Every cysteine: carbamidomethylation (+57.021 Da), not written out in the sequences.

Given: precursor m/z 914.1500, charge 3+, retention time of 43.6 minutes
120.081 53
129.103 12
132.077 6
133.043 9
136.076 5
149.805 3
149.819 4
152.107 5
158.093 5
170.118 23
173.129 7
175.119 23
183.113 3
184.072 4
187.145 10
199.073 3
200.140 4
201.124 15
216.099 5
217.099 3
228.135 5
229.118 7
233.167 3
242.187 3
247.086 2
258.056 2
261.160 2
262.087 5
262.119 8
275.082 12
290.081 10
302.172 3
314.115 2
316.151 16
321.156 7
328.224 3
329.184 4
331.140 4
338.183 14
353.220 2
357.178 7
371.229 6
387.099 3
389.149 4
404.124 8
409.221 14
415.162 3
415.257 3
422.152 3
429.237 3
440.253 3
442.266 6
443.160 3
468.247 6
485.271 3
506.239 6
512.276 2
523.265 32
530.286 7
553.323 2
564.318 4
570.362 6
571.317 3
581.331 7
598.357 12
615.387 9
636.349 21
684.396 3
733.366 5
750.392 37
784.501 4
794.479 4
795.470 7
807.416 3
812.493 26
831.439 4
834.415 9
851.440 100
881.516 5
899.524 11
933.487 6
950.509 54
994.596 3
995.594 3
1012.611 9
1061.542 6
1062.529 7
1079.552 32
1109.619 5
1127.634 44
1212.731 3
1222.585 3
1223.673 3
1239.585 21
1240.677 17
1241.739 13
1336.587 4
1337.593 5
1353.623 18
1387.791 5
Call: KLENLK(+86.04)SLDLFNCEVTNLNAYR - 0.90
Mods: hydroxyisobutyrylation on K6; Elemental formula: C120H194N32O39S; Monoisotopic mass: 2739.3902 Da; Precursor error: +13.9 ppm; Share of listed intensity explained: 83%; Backbone bonds with an ion: 19 of 21; Protein's organism: Mus musculus
Annotated peaks: Imm-F 120.08; Imm-C(cam) 133.04; Imm-Y 136.08; y1-17 158.09; int(SL-28) 173.13; y1 175.12; int(SL-18) 183.11; int(NL-28) 200.14; int(SL) 201.12; int(TN) 216.10; int(NL) 228.14; int(LD) 229.12; int(LF-28) 233.17; b2 242.19; int(NC-28) 247.09; int(LF) 261.16; int(CE-28) 262.09; int(FN) 262.12; int(NC) 275.08; int(CE) 290.08; int(K(+86.04)S) 302.17; int(SLD) 316.15; y2-17 321.16; int(LK(+86.04)) 328.22; int(TNL) 329.18; y2 338.18; b3-18 353.22; int(LEN) 357.18; b3 371.23; int(CEV) 389.15; int(NCE) 404.12; y3 409.22; int(LK(+86.04)S) 415.26; int(FNC) 422.15; int(SLDL) 429.24; int(NLK(+86.04)) 442.27; b4-17 468.25; b4 485.27; y4-17 506.24; y4 523.27; int(K(+86.04)SLD) 530.29; b9(2+) 564.32; a5 570.36; b5-17 581.33; b5 598.36; y5 636.35; y6-17 733.37; y6 750.39; a6 784.50; b6-18 794.48; b6-17 795.47; b6 812.49; b13(2+) 831.44; y7-17 834.42; y7 851.44; b7-18 881.52; b7 899.52; y8-17 933.49; y8 950.51; b8-18 994.60; b8-18+i 995.59; b8 1012.61; y9-18 1061.54; y9-17 1062.53; y9 1079.55; b9-18 1109.62; b9 1127.63; y10 1239.59; y11 1353.62; b11 1387.79

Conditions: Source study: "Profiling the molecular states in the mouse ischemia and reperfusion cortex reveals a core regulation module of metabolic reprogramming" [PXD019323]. The sample comes from Mus musculus. The digesting enzyme was trypsin. The peptide ions were fragmented by HCD; the mass spectrometer was Q Exactive Plus.